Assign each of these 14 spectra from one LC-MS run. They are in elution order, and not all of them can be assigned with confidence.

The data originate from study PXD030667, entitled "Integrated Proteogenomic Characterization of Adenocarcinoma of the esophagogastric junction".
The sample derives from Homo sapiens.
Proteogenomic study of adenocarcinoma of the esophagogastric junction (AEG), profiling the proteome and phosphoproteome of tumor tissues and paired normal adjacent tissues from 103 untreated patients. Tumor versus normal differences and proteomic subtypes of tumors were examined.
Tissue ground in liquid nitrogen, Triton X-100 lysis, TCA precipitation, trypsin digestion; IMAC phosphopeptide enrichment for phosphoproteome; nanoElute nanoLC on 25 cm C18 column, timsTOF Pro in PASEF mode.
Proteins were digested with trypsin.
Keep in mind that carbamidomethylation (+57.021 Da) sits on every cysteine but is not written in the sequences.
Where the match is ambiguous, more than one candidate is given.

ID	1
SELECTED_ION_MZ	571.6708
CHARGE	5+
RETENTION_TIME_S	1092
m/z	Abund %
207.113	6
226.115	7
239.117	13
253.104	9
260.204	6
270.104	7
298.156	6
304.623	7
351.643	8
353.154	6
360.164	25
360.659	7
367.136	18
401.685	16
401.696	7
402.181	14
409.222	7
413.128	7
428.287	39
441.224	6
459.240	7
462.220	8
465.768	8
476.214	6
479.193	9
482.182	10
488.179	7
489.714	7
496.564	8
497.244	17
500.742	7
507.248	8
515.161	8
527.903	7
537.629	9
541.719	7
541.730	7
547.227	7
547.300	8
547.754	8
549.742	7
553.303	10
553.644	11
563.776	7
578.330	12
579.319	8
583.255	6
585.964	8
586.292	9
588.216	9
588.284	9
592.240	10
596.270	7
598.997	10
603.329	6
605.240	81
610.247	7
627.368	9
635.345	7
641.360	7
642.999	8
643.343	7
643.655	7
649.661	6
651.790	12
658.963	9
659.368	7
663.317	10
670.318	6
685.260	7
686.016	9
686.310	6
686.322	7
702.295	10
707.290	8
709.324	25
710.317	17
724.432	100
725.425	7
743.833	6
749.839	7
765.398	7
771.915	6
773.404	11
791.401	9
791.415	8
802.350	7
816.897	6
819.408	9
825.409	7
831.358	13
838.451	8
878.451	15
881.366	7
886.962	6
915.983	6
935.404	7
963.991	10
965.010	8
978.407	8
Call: THNHDPQPGDPN[Deamidated]SRPSS[Phospho]PKPAQPALK
Assignment confidence: 0.45
Alternatives: THNHDPQPGDPNSRPSS[Phospho]PKPAQPALK isolated at M+1 - 0.15
The extra dalton could be deamidation or an isotope peak.
Fragment ions for the first candidate:
- 428.287: y_4
- 724.432: y_7
- 878.451: y_16²⁺
- 585.964: y_16³⁺
- 239.117: b_2
- 353.154: b_3
- 605.240: b_5
- 702.295: b_6
- 886.962: y_17-H3PO4²⁺
- 963.991: y_19-H3PO4²⁺
- 588.216: b_5-NH3
- 685.260: b_6-NH3
- 541.719: b_10-NH3²⁺
- 367.136: NHD internal
- 578.330: PAQPAL internal

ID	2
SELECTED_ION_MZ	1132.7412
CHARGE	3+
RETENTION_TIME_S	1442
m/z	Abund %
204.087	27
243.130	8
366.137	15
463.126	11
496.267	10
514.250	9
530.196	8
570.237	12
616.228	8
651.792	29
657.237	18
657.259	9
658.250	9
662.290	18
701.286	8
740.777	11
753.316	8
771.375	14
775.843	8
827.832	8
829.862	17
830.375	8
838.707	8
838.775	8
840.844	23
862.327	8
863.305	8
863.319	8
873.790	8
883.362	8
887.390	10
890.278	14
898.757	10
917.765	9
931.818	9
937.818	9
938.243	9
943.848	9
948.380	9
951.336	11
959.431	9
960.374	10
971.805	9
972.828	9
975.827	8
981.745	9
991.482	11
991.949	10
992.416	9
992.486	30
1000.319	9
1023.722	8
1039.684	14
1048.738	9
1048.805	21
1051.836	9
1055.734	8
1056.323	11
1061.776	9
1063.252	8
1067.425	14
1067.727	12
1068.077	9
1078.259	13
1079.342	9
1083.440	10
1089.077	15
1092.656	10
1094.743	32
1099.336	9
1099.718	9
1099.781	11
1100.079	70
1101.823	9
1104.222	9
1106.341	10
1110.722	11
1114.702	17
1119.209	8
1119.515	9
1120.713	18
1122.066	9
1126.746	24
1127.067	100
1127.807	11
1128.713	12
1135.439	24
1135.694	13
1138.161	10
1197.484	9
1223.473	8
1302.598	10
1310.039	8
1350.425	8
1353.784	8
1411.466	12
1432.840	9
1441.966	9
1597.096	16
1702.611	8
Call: not identified

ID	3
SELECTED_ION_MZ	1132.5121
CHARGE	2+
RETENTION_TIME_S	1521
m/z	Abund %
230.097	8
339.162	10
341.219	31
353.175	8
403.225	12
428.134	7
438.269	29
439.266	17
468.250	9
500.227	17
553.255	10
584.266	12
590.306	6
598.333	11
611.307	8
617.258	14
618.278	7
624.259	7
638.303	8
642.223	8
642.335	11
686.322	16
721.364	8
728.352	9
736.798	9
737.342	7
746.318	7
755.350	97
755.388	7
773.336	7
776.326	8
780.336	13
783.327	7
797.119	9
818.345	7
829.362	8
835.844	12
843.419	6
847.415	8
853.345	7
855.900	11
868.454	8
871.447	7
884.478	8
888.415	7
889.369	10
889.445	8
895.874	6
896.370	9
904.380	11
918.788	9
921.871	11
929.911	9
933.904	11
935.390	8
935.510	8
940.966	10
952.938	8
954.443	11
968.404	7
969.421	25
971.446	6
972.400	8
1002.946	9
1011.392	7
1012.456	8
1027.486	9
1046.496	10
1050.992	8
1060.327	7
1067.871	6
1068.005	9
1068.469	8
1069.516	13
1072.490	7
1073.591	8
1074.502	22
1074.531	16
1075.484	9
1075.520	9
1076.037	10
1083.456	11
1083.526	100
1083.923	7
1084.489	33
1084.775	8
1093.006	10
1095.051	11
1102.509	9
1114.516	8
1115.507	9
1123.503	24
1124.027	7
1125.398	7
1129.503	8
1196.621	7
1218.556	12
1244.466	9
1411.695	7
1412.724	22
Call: MRPDVSS[Phospho]PPSSSSTATTGPPPK
Assignment confidence: 0.55
Fragment ions:
- 341.219: y_3
- 438.269: y_4
- 1411.695: y_15
- 500.227: b_4
- 686.322: b_6
- 755.350: b_7-H3PO4
- 1083.526: p-H3PO4²⁺
- 1123.503: p-H2O²⁺

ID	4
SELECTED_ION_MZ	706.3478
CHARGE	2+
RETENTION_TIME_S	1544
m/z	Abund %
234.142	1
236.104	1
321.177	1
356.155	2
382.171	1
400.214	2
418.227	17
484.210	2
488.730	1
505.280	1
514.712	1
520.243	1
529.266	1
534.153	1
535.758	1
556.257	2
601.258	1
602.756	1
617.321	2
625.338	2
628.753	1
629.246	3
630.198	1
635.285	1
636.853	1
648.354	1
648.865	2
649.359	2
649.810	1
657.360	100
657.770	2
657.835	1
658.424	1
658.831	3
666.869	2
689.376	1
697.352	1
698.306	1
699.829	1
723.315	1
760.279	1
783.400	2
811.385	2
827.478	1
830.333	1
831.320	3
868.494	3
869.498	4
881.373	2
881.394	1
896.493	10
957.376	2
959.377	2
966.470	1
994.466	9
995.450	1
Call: S[Phospho]RTNLATGIPSSK
Assignment confidence: 0.55
Alternatives: SRT[Phospho]NLATGIPSSK - 0.20
The site of the modification is ambiguous.
Fragment ions for the first candidate:
- 234.142: y_2
- 321.177: y_3
- 418.227: y_4
- 689.376: y_7
- 723.315: b_6
- 881.394: b_8
- 994.466: b_9
- 400.214: y_4-H2O
- 625.338: b_6-H3PO4
- 783.400: b_8-H3PO4
- 896.493: b_9-H3PO4
- 488.730: b_9-H2O²⁺
- 966.470: a_9
- 657.360: p-H3PO4²⁺
- 697.352: p-H2O²⁺

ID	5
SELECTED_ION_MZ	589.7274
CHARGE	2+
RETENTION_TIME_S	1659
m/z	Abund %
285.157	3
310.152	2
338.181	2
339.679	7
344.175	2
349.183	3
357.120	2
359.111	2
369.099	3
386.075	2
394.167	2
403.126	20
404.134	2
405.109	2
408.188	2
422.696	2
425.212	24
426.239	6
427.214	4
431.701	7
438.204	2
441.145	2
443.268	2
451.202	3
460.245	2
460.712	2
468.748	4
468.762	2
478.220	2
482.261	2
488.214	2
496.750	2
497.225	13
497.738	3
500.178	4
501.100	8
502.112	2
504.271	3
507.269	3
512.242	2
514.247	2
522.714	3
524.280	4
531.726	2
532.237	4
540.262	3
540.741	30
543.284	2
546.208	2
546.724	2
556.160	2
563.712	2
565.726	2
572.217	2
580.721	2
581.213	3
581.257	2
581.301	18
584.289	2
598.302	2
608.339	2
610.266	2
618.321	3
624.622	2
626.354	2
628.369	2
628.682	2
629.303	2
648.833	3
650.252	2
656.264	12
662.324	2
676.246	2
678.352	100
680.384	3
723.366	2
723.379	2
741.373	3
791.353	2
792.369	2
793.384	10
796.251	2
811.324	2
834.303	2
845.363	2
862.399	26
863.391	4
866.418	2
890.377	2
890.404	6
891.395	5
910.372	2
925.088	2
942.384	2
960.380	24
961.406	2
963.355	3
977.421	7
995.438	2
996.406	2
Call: SMS[Phospho]DPGVSYR
Assignment confidence: 0.99
Formula: C45H72N13O20PS
Specificity: one end was not made by the enzyme
Order not fixed by the main ion series: Y9-R10
Fragment ions:
- 338.181: y_2
- 425.212: y_3
- 524.280: y_4
- 581.301: y_5
- 678.352: y_6
- 339.679: y_6²⁺
- 793.384: y_7
- 960.380: y_8
- 546.208: y_9²⁺
- 386.075: b_3
- 501.100: b_4
- 408.188: y_3-NH3
- 862.399: y_8-H3PO4
- 431.701: y_8-H3PO4²⁺
- 497.225: y_9-H3PO4²⁺
- 403.126: b_4-H3PO4
- 500.178: b_5-H3PO4
- 656.264: b_7-H3PO4
- 540.741: p-H3PO4²⁺
- 580.721: p-H2O²⁺
- 581.213: p-NH3²⁺

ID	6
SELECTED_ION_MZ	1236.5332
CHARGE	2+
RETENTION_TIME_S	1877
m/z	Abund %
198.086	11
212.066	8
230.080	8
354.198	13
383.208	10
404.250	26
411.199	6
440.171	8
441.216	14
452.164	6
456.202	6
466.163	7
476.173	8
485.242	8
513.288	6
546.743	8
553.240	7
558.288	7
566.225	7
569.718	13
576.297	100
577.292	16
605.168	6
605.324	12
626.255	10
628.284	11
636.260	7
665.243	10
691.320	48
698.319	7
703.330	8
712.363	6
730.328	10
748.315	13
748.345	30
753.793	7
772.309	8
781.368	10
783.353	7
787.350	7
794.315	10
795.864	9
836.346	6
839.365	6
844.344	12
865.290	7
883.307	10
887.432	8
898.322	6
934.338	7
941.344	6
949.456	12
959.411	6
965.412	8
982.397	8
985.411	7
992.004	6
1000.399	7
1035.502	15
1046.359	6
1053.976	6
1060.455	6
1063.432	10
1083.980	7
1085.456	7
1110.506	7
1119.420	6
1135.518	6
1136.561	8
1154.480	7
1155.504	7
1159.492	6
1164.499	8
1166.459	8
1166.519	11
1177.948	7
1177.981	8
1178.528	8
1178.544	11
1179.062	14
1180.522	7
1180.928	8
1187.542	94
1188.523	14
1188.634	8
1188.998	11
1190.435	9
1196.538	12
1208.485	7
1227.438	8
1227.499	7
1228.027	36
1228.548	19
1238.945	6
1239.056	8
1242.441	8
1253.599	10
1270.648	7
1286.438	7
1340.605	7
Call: RQS[Phospho]SPSCGPVAETSSIGN[Deamidated]GDGISK
Assignment confidence: 0.75
Fragment ions:
- 404.250: y_4
- 576.297: y_6
- 691.320: y_7
- 748.345: y_8
- 1035.502: y_11
- 1136.561: y_12
- 452.164: b_3
- 636.260: b_5
- 883.307: b_7
- 1063.432: b_21²⁺
- 558.288: y_6-H2O
- 730.328: y_8-H2O
- 1085.456: y_22-H2O²⁺
- 441.216: b_4-H3PO4
- 865.290: b_7-H2O
- 1119.420: b_10-NH3
- 753.793: b_14-H2O²⁺
- 1154.480: b_23-H2O²⁺
- 1187.542: p-H3PO4²⁺
- 1228.027: p-NH3²⁺

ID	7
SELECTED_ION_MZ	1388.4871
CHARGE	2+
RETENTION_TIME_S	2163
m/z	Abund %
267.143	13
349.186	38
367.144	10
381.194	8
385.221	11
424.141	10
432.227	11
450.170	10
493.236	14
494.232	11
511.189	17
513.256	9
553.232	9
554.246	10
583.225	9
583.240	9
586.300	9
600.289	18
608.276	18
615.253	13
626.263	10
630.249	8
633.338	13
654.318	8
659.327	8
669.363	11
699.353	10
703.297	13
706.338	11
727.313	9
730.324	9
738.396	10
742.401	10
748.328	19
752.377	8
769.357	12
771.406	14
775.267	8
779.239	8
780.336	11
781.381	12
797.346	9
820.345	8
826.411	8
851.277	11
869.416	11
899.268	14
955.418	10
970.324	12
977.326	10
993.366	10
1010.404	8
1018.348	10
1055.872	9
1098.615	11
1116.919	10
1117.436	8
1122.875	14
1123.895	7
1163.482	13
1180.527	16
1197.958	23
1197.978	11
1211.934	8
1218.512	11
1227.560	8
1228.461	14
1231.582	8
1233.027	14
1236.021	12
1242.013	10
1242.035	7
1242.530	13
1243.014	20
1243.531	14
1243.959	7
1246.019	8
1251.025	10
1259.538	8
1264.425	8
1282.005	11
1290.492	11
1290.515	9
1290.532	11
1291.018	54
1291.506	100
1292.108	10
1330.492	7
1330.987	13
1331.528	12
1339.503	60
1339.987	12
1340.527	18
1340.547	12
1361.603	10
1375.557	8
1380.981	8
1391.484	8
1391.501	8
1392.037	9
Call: S[Phospho]VSKESVASMGADS[Phospho]GDDFAS[Phospho]DGSSSR
Assignment confidence: 0.75
Alternatives: SVS[Phospho]KESVASMGADS[Phospho]GDDFAS[Phospho]DGSSSR - 0.05
The site of the modification is ambiguous.
Fragment ions for the first candidate:
- 349.186: y_3
- 493.236: y_5
- 775.267: y_7
- 993.366: y_9
- 1211.934: y_23²⁺
- 797.346: b_7
- 955.418: b_9
- 748.328: y_8-H3PO4
- 1010.404: y_10-H3PO4
- 600.289: b_6-H3PO4
- 1231.582: b_13-H3PO4
- 1339.503: p-H3PO4²⁺

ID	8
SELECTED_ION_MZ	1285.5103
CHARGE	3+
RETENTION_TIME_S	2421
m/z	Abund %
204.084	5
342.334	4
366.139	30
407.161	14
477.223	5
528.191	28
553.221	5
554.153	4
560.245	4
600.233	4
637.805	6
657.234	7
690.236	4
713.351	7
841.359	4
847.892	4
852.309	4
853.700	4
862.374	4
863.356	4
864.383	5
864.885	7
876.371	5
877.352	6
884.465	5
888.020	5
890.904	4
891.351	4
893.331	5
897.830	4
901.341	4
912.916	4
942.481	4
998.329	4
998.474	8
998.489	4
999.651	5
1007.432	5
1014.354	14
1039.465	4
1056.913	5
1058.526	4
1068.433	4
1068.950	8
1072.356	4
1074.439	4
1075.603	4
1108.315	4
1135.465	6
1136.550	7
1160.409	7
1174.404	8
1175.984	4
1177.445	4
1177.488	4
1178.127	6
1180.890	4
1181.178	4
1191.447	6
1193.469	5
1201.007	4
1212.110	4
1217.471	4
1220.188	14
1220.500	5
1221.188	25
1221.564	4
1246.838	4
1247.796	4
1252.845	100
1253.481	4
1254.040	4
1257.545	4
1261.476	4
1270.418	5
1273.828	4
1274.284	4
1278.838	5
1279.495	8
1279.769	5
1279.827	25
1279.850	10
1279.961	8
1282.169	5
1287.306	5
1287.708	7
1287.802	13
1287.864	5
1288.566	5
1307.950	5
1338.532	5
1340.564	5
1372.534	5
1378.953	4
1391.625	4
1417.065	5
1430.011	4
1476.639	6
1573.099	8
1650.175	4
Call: ILDELDKDDSTHESLS[Phospho]QES[Phospho]ES[Phospho]EEDGIHVDSQK
Assignment confidence: 0.25
Fragment ions:
- 477.223: y_4
- 713.351: y_6
- 998.489: y_9
- 1072.356: y_17²⁺
- 942.481: b_8
- 1068.433: b_18²⁺
- 847.892: b_15-NH3²⁺
- 890.904: b_16-H3PO4²⁺
- 1252.845: p-H3PO4³⁺
- 1279.495: p-H2O³⁺
- 1279.827: p-NH3³⁺

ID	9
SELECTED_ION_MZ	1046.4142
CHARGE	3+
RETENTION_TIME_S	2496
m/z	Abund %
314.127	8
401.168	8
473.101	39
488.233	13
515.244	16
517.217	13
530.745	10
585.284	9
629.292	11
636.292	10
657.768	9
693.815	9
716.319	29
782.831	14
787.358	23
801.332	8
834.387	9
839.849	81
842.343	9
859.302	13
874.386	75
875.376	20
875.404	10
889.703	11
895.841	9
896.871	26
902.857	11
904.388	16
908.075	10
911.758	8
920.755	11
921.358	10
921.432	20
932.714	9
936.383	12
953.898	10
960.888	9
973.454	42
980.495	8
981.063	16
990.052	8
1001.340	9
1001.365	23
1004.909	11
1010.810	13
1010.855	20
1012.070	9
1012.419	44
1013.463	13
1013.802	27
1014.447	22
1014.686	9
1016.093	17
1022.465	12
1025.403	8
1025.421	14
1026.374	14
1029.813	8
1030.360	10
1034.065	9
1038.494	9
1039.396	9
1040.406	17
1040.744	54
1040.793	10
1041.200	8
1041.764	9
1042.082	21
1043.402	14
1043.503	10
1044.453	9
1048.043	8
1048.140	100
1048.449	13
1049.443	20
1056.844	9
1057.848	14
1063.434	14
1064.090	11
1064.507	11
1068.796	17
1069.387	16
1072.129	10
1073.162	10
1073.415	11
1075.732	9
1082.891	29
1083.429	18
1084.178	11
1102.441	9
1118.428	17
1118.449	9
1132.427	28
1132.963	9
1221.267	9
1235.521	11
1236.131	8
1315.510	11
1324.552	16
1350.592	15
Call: KSM[Oxidation]S[Phospho]EDGGLQESNPCADDFVSASTADVSH
Assignment confidence: 0.45
Alternatives: KS[Phospho]M[Oxidation]SEDGGLQESNPCADDFVSASTADVSH - 0.40; KSM[Oxidation]SEDGGLQES[Phospho]NPCADDFVSASTADVSH - 0.05
The site of the modification is ambiguous.
Taxon: Homo sapiens
Fragment ions for the first candidate:
- 629.292: y_6
- 716.319: y_7
- 787.358: y_8
- 874.386: y_9
- 973.454: y_10
- 1350.592: y_13
- 839.849: y_16²⁺
- 896.871: y_17²⁺
- 1004.909: y_19²⁺
- 1001.365: b_9
- 1082.891: b_19²⁺
- 1132.427: b_20²⁺
- 902.857: b_17-H3PO4²⁺
- 1083.429: b_20-H3PO4²⁺
- 1040.406: p-H2O³⁺
- 1040.744: p-NH3³⁺

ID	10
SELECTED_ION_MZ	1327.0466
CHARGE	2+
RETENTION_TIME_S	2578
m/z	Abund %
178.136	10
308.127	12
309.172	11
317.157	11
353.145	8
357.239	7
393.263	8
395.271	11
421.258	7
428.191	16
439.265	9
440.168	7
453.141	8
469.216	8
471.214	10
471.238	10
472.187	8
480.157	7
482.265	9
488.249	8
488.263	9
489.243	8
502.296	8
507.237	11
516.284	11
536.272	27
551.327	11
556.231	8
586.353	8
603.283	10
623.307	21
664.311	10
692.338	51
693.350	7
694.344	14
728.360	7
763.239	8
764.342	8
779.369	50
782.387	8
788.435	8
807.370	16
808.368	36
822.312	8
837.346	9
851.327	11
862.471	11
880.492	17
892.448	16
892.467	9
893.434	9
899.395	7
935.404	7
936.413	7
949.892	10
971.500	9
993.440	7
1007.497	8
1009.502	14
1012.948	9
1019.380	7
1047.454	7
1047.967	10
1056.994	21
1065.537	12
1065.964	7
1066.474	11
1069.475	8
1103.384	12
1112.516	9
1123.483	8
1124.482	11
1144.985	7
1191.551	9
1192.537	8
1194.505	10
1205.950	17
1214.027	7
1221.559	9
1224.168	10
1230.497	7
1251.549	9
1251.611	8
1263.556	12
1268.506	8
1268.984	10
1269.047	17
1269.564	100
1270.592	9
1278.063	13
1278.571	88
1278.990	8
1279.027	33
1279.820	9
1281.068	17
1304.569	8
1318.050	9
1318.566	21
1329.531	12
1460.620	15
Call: HIGLDSSS[Phospho]IGSGPGDAEADDGFPESR
Assignment confidence: 0.60
Alternatives: HIGLDSS[Phospho]SIGSGPGDAEADDGFPESR - 0.15; HIGLDSSSIGS[Phospho]GPGDAEADDGFPESR - 0.10
The site of the modification is ambiguous.
Taxon: Homo sapiens
Fragment ions for the first candidate:
- 488.249: y_4
- 692.338: y_6
- 807.370: y_7
- 993.440: y_9
- 421.258: b_4
- 623.307: b_6
- 1047.454: b_10
- 1460.620: b_15
- 471.214: y_4-NH3
- 1124.482: y_23-H3PO4²⁺
- 779.369: b_8-H3PO4
- 892.448: b_9-H3PO4
- 393.263: a_4
- 1278.063: p-H3PO4²⁺
- 1318.050: p-H2O²⁺
- 1318.566: p-NH3²⁺

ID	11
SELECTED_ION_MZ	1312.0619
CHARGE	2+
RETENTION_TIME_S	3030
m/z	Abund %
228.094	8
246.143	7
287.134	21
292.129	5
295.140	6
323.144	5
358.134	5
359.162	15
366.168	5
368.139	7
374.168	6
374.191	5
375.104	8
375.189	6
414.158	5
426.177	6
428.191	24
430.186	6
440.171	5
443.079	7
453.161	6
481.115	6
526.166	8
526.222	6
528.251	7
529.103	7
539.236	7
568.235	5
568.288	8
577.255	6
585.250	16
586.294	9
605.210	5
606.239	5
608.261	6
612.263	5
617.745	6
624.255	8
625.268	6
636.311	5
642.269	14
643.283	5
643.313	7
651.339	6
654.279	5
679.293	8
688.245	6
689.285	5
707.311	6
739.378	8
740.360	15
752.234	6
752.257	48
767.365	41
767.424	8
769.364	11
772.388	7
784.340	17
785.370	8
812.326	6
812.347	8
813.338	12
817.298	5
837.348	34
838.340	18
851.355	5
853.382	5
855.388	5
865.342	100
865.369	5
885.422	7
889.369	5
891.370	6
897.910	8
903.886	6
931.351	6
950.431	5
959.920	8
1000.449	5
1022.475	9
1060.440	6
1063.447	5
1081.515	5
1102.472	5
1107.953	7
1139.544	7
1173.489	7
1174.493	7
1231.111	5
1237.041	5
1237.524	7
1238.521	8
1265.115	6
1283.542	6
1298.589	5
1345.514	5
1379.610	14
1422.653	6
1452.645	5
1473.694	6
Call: RSDS[Phospho]PEIPFQAAAGPSDGLDASSPGN
Assignment confidence: 0.85
Alternatives: RS[Phospho]DSPEIPFQAAAGPSDGLDASSPGN - 0.05
The site of the modification is ambiguous.
Formula: C106H164N31O45P
Taxon: Homo sapiens
Specificity: one end was not made by the enzyme
Order not fixed by the main ion series: R1-D3, P5-E6, P8-Q10, G14-D17, G18-S22, P24-N26
Fragment ions for the first candidate:
- 287.134: y_3
- 374.168: y_4
- 1173.489: y_13
- 359.162: b_3
- 526.166: b_4
- 752.257: b_6
- 865.342: b_7
- 1237.524: b_10
- 1379.610: b_12
- 903.886: b_17²⁺
- 428.191: b_4-H3PO4
- 605.210: b_5-H2O
- 654.279: b_6-H3PO4
- 767.365: b_7-H3PO4
- 1139.544: b_10-H3PO4
- 1237.041: b_25-H2O²⁺
- 837.348: a_7
- 585.250: PSDGLD internal
- 586.294: PFQAAA internal
- 1174.493: y_13 M+1
- 1238.521: b_10 M+1

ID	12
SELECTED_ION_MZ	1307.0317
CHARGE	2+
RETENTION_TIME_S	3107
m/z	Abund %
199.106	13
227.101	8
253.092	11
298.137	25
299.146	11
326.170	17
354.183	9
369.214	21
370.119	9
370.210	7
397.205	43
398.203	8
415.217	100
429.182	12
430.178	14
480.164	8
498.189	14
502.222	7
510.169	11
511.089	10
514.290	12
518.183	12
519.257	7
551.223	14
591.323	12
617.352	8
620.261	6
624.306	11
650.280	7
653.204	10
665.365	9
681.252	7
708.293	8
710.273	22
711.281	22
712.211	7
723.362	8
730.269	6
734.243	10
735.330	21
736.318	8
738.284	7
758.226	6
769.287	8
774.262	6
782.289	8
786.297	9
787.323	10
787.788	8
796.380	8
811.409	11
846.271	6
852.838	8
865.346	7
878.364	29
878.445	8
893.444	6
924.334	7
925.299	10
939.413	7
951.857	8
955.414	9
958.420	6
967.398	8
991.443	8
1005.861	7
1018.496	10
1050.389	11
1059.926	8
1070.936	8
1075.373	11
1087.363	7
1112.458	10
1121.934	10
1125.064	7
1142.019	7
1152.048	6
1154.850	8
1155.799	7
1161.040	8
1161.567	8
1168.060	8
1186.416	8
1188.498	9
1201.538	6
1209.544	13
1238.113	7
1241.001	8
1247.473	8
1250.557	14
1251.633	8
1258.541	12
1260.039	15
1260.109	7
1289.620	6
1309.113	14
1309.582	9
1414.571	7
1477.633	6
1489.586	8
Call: HDSSAPDPAPDS[Phospho]ADEVMPEAVPEVA
Assignment confidence: 0.90
Formula: C106H162N27O46PS
Taxon: Homo sapiens
Specificity: one end was not made by the enzyme
Order not fixed by the main ion series: H1-D2, S3-A5, P6-D7, P8-A9, P10-M17, P18-A20, P22-A25
Fragment ions:
- 415.217: y_4
- 514.290: y_5
- 811.409: y_8
- 253.092: b_2
- 498.189: b_5
- 710.273: b_7
- 878.364: b_9
- 1050.389: b_20²⁺
- 397.205: y_4-H2O
- 787.323: b_16-H3PO4²⁺
- 852.838: b_17-H3PO4²⁺
- 1005.861: b_19-H2O²⁺
- 298.137: PEA internal
- 326.170: VPE internal

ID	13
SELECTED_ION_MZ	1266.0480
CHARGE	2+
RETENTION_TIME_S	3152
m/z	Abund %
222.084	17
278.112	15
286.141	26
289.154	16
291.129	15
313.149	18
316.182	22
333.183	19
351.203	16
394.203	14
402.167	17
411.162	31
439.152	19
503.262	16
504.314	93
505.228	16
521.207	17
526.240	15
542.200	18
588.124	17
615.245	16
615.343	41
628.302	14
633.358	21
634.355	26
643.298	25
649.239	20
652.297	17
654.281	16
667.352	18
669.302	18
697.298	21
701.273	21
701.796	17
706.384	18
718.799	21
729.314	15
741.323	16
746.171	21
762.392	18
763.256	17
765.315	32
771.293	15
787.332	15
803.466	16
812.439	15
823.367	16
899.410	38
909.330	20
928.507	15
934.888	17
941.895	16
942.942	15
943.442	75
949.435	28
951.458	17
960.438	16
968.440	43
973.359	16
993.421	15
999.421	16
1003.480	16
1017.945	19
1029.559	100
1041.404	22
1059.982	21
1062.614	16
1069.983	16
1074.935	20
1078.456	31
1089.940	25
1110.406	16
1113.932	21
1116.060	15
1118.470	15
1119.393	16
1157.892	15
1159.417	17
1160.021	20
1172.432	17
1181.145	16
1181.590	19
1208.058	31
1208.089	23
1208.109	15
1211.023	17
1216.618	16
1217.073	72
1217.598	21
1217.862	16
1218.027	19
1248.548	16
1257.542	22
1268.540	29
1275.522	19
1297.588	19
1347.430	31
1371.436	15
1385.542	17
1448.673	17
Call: LPSTDQQESCSST[Phospho]PGLEEPLFK isolated at M+1
Assignment confidence: 0.40
Alternatives: LPSTDQQESCSS[Phospho]TPGLEEPLFK isolated at M+1 - 0.25; LPSTDQQESCS[Phospho]STPGLEEPLFK isolated at M+1 - 0.15; LPSTDQQES[Phospho]CSSTPGLEEPLFK isolated at M+1 - 0.05
The site of the modification is ambiguous.
Taxon: Homo sapiens
Fragment ions for the first candidate:
- 504.314: y_4
- 633.358: y_5
- 762.392: y_6
- 1029.559: y_9
- 1297.588: y_11
- 899.410: b_8
- 615.343: y_5-H2O
- 1160.021: y_21-H3PO4²⁺
- 968.440: b_9-H2O
- 634.355: y_5 M+1

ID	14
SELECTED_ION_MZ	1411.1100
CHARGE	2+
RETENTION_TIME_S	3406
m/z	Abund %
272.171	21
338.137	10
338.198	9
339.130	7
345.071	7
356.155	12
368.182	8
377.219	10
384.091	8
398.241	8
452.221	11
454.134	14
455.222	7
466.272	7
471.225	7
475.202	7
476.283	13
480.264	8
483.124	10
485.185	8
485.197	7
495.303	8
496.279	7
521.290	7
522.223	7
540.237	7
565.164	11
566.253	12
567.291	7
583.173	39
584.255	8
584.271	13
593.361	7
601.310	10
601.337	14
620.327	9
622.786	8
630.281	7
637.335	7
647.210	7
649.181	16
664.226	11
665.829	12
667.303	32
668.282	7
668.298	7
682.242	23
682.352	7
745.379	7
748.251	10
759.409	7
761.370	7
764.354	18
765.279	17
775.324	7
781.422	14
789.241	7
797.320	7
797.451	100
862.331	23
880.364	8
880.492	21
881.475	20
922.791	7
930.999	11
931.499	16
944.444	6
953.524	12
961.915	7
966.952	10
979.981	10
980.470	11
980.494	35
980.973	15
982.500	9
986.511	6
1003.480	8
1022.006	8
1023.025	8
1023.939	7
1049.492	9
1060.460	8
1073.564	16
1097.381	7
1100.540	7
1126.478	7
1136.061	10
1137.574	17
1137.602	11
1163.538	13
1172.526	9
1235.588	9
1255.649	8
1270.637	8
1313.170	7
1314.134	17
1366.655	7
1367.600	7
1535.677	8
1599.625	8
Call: T[Phospho]NSAEVT[Phospho]PPVLSVMGEAT[Phospho]PVSIEPR
Assignment confidence: 0.75
Alternatives: TNS[Phospho]AEVT[Phospho]PPVLSVMGEAT[Phospho]PVSIEPR - 0.15
The site of the modification is ambiguous.
Taxon: Homo sapiens
Fragment ions for the first candidate:
- 272.171: y_2
- 601.337: y_5
- 797.451: y_7
- 1049.492: y_9
- 1235.588: y_11
- 979.981: y_18²⁺
- 454.134: b_4
- 583.173: b_5
- 682.242: b_6
- 496.279: y_4-H2O
- 880.492: y_8-H3PO4
- 1137.602: y_11-H3PO4
- 1535.677: y_14-NH3
- 930.999: y_18-H3PO4²⁺
- 356.155: b_4-H3PO4
- 485.197: b_5-H3PO4
- 565.164: b_5-H2O
- 584.271: b_6-H3PO4
- 664.226: b_6-H2O
- 765.279: b_7-H3PO4
- 862.331: b_8-H3PO4
- 593.361: PPVLSV internal
- 931.499: y_18-H3PO4²⁺ M+1